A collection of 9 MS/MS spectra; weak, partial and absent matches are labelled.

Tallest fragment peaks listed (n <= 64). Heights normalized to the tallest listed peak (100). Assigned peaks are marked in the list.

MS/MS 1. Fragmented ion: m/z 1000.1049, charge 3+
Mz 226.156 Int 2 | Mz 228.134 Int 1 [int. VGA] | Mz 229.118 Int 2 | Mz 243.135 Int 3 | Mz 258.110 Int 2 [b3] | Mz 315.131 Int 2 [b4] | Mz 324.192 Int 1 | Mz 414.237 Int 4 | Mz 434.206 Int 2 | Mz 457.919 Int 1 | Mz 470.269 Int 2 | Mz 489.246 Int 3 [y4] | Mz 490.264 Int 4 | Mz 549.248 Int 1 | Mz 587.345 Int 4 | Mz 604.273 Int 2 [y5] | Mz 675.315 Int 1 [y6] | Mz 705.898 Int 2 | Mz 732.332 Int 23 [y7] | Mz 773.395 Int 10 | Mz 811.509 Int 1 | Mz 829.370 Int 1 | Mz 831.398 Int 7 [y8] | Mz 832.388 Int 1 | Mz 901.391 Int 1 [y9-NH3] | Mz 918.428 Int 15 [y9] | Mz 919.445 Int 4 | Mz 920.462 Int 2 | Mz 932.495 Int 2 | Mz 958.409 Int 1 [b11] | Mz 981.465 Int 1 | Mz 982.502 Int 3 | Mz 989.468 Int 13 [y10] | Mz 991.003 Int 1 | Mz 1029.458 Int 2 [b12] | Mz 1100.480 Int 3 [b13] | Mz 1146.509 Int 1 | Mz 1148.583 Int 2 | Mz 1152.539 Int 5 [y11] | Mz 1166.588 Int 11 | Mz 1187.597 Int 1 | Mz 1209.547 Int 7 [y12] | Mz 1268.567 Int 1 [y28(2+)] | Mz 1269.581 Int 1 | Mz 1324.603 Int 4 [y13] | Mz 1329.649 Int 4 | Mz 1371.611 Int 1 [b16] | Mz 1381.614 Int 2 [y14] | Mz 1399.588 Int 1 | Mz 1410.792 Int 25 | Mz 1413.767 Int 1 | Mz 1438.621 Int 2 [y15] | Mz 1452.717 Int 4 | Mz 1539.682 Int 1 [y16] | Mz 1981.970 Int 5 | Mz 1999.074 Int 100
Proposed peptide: AEGGFGSTGGHAAVDGSTGGN(deam)GYASVGADREGQ selected as M+1
Confidence in the match: good, 90%

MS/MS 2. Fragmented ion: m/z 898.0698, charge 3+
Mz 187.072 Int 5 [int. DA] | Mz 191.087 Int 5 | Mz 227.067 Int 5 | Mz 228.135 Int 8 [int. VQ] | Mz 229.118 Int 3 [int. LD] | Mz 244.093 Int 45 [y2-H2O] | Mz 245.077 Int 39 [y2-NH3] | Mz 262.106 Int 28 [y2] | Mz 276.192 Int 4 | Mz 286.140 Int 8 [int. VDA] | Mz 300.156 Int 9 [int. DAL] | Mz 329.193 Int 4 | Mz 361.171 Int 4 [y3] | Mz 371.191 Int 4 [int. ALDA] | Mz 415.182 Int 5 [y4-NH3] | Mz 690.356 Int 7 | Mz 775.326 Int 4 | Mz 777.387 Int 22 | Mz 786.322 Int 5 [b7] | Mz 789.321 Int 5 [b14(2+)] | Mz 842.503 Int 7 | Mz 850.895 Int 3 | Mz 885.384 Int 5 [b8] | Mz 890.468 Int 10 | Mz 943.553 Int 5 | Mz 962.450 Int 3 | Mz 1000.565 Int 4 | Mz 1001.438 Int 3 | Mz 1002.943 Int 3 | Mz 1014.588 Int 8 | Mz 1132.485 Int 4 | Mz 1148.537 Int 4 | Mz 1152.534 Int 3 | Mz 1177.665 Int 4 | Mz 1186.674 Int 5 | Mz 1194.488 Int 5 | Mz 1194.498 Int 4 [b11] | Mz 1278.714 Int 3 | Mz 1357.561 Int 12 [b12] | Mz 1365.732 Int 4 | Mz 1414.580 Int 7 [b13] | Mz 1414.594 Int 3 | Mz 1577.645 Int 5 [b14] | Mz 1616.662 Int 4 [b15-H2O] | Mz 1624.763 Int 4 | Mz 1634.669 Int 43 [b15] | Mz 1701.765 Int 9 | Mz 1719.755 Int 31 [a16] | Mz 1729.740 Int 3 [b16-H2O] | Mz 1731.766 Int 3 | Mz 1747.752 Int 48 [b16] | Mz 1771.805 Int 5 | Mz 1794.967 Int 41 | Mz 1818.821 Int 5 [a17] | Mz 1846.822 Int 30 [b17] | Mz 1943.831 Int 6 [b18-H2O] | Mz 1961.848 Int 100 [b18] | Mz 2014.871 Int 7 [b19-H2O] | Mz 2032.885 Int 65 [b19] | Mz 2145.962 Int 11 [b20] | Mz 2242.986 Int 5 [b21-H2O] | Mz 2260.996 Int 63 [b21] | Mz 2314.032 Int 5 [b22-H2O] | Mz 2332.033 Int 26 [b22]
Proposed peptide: TC(cam)TGTQHVN(deam)GHYGYGIVDALDAVQD
Confidence in the match: good, 95%

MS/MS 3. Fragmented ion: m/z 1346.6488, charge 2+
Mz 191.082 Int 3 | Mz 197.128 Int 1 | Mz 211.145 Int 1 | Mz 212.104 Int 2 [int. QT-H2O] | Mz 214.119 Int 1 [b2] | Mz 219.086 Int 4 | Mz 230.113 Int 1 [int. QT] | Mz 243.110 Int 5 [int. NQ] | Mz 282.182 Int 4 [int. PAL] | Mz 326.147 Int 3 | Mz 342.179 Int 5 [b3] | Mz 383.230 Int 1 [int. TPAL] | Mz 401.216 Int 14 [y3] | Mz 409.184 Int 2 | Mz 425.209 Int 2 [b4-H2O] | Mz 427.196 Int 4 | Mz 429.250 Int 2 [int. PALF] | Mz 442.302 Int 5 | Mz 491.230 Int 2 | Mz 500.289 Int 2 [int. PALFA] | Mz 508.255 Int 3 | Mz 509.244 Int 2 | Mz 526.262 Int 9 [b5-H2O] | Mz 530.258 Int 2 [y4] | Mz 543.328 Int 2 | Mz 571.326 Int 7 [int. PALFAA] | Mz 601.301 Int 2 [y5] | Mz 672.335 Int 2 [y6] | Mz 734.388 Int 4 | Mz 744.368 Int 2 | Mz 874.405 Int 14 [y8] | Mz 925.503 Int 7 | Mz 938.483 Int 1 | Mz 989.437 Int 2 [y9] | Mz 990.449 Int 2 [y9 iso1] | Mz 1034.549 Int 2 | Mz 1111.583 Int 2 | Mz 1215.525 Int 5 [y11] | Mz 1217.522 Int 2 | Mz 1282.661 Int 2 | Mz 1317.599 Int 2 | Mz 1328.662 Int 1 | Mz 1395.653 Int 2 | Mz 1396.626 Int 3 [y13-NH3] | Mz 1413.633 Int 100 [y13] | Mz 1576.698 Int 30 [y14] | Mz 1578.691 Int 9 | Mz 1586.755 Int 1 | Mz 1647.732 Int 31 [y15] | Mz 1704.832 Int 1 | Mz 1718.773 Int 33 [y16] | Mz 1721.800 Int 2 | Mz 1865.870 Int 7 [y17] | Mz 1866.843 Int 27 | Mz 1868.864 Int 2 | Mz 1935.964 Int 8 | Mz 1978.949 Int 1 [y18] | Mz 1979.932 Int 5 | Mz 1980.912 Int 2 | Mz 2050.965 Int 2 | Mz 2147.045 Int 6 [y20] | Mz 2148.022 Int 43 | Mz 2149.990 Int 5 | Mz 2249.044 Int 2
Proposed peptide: VNQTTPALFAAYPTPEDMAAAEPER selected as M+2
Confidence in the match: firm, 99%

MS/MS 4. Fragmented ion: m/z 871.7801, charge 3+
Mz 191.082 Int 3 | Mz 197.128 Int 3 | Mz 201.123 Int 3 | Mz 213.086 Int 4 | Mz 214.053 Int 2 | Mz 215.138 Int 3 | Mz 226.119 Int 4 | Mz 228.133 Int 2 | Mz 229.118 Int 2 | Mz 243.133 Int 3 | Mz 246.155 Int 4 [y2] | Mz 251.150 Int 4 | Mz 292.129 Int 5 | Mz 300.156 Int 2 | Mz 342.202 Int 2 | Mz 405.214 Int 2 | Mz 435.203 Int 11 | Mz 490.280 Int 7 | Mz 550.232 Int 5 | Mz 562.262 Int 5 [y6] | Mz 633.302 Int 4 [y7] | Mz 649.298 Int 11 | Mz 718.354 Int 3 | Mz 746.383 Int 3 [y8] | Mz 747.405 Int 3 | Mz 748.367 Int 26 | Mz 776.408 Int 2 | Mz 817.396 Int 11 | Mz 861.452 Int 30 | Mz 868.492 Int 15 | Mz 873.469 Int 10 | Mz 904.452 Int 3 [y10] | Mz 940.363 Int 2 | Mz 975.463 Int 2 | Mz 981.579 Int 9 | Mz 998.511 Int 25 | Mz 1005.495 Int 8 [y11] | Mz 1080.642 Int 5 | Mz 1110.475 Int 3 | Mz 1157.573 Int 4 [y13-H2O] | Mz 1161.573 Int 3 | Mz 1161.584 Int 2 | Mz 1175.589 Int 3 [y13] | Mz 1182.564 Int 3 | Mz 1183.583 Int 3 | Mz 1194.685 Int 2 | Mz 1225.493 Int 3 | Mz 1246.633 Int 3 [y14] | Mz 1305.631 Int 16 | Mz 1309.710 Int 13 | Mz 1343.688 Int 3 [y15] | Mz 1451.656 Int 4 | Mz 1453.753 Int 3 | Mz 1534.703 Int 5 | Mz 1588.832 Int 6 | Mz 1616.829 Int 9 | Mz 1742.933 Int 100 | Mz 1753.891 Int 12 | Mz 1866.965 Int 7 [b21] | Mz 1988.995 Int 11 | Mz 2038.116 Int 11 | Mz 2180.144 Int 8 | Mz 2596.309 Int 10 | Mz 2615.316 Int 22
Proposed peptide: ASGPVVSNALGANMPAGITSALAGGSDAR selected as M+1
Confidence in the match: tentative, 60%
Next best: ASGPVVSN(deam)ALGANMPAGITSALAGGSDAR (speculative, 15%); ASGPVVSNALGAN(deam)MPAGITSALAGGSDAR (speculative, 15%)
Deamidation and a 13C precursor both add about 1 Da.

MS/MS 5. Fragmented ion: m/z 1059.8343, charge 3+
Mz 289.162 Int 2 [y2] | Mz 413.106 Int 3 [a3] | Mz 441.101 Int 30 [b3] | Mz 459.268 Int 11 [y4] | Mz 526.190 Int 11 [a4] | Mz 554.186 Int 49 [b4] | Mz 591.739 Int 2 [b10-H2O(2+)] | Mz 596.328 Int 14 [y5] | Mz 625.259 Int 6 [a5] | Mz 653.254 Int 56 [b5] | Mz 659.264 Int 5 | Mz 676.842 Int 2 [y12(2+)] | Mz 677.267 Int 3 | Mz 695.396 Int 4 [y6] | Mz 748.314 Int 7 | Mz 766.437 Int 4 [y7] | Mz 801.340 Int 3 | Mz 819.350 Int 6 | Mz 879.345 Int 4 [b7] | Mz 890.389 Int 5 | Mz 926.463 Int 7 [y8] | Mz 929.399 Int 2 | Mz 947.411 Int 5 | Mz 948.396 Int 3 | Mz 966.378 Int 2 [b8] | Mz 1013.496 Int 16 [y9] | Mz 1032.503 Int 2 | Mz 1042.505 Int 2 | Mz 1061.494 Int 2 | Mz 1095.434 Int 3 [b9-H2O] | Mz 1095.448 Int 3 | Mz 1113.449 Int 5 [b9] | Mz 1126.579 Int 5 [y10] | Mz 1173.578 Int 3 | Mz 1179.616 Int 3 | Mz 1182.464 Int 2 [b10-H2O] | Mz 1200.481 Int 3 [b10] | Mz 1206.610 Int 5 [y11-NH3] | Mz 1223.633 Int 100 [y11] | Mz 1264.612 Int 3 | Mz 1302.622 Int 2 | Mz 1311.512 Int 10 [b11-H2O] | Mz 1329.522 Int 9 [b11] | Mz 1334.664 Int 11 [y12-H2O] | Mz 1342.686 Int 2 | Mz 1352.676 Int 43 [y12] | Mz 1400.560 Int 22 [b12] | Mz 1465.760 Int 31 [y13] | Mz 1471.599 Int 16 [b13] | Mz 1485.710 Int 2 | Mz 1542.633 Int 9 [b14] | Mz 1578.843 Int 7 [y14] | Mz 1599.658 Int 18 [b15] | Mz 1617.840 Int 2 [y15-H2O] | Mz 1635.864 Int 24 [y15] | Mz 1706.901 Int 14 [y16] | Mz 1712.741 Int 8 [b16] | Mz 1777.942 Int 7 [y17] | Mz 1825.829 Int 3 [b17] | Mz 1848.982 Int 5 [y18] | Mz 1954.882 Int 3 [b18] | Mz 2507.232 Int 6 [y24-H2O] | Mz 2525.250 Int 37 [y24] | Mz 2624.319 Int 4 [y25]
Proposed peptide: C(pyrocam)C(cam)HLVPESFSEAAAGLIEPLSC(cam)AVHGLNR
Confidence in the match: fair, 75%
Next best: something unlisted (speculative, 25%)

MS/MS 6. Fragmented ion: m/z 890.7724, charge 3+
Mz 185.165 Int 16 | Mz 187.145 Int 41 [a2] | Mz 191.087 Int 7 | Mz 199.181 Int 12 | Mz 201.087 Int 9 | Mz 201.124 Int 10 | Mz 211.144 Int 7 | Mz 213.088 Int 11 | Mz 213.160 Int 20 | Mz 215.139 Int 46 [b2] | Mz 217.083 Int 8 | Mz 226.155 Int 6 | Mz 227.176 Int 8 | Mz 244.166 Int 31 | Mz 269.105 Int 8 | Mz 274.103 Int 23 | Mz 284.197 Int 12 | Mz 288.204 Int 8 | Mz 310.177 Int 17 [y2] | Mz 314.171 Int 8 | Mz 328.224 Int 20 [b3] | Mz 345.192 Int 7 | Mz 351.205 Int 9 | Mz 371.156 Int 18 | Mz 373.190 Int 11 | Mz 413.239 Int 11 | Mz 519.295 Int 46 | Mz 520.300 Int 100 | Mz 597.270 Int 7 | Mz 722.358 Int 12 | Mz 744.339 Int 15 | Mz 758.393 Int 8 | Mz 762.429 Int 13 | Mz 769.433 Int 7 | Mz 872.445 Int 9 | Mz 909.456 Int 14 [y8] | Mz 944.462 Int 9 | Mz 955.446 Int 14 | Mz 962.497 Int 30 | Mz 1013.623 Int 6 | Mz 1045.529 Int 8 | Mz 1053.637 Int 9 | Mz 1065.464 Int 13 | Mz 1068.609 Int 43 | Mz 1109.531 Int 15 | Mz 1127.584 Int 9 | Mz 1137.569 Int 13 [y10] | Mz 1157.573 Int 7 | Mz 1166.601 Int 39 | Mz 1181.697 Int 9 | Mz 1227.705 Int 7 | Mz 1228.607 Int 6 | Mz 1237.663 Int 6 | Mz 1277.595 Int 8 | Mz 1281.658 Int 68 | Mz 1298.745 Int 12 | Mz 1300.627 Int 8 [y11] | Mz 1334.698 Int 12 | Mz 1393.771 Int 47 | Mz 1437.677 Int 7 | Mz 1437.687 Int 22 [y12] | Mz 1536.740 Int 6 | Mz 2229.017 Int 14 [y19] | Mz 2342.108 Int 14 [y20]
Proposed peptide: TLIIVDEDAYVHYVEGC(cam)TAPIYK selected as M+1
Confidence in the match: good, 90%

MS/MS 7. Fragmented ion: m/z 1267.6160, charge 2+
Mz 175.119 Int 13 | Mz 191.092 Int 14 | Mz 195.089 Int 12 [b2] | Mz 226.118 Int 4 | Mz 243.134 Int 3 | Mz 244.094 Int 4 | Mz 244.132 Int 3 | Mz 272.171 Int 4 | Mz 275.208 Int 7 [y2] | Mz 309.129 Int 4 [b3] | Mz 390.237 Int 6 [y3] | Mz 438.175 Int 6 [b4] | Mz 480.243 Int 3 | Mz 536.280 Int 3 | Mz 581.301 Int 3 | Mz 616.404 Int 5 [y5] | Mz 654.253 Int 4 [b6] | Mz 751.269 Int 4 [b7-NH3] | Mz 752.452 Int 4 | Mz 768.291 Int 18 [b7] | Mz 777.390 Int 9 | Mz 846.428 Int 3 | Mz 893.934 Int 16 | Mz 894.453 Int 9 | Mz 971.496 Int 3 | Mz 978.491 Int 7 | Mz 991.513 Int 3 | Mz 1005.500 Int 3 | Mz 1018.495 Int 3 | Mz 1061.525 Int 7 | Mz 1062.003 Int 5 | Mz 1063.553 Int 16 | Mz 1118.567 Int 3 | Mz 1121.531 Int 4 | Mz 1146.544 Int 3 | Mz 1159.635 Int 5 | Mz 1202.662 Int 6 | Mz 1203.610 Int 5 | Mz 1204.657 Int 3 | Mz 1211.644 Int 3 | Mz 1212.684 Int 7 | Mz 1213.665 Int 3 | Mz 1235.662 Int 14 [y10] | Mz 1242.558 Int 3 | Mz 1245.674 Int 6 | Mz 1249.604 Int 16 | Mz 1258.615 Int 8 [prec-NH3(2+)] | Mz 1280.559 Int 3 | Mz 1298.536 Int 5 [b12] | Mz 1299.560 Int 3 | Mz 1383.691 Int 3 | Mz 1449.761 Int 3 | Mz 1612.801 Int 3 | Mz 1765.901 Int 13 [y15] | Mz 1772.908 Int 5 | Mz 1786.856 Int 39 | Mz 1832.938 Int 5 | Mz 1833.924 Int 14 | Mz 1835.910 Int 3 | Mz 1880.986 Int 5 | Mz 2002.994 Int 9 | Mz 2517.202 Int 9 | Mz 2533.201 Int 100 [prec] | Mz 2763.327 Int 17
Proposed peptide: GHNETDNPGFTQPLMYDLIDKK selected as M+1
Confidence in the match: good, 90%

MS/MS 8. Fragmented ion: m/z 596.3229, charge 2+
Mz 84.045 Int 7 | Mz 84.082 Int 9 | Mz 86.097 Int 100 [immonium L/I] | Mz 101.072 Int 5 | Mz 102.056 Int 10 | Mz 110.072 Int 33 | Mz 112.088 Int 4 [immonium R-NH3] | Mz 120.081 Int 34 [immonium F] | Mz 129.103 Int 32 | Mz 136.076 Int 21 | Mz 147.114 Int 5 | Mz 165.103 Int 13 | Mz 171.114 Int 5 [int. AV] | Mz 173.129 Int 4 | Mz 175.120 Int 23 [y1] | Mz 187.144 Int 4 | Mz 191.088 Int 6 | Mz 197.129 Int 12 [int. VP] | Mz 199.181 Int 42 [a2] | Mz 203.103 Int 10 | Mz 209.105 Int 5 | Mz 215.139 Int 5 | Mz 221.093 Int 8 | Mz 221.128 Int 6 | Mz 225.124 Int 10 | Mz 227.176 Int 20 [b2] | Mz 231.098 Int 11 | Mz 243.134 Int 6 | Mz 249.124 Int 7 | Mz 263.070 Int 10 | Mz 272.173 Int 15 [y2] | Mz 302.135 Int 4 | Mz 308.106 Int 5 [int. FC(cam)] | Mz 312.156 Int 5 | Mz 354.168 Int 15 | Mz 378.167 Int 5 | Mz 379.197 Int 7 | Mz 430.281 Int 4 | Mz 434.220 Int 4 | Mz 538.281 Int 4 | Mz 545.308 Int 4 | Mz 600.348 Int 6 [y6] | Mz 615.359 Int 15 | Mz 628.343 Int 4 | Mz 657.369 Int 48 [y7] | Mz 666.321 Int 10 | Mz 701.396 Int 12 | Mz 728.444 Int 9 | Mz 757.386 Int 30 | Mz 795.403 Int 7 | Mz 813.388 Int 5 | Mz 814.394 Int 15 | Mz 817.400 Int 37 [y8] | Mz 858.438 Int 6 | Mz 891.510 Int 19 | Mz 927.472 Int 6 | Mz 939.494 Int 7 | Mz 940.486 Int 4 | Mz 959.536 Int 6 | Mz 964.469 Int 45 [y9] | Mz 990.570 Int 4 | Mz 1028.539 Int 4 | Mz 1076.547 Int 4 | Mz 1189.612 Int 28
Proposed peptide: LIFC(cam)GGTAVPR selected as M+1
Confidence in the match: firm, 99%

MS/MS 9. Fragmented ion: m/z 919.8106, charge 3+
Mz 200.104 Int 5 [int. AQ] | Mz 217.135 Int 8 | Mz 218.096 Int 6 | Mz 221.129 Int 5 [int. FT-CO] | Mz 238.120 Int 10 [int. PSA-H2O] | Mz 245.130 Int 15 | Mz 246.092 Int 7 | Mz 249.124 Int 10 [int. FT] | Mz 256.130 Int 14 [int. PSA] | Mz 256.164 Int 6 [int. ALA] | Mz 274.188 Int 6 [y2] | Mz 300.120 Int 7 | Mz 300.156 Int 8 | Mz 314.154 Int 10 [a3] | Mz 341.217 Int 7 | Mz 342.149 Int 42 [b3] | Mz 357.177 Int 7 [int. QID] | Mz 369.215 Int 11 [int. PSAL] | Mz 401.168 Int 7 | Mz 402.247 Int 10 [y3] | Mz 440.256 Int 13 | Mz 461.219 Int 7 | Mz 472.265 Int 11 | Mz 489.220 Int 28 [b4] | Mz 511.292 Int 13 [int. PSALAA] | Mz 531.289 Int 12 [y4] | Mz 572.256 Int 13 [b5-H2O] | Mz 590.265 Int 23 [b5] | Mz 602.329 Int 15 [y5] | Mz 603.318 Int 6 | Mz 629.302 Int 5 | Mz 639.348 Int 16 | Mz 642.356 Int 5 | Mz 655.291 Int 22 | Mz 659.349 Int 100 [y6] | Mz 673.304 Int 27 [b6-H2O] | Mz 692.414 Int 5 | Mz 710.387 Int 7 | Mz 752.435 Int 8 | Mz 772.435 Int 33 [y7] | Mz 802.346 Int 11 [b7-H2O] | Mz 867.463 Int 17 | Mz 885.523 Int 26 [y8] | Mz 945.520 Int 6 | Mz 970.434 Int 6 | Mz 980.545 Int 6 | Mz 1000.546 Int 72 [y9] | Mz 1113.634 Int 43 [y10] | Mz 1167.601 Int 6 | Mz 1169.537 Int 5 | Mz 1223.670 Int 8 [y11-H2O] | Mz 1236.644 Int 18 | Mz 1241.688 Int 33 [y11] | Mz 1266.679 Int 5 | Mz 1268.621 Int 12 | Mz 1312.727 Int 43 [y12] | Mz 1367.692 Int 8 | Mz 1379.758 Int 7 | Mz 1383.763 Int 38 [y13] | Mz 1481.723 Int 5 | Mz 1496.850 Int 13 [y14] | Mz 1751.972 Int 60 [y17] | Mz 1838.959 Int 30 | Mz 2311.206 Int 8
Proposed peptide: C(pyrocam)VVFTTESVPSALAAQIDLLGAEQVR
Confidence in the match: fair, 70%
Next best: something unlisted (speculative, 30%)

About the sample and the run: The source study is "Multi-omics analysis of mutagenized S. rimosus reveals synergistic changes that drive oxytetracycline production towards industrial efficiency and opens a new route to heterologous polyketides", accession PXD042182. This one is from Streptomyces rimosus subsp. rimosus. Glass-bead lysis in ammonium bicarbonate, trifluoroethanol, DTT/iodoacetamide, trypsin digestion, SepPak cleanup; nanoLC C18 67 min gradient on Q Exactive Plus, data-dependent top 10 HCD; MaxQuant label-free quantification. Cleavage enzyme: trypsin. Charge deconvolution was applied to those fragments whose charge was readable.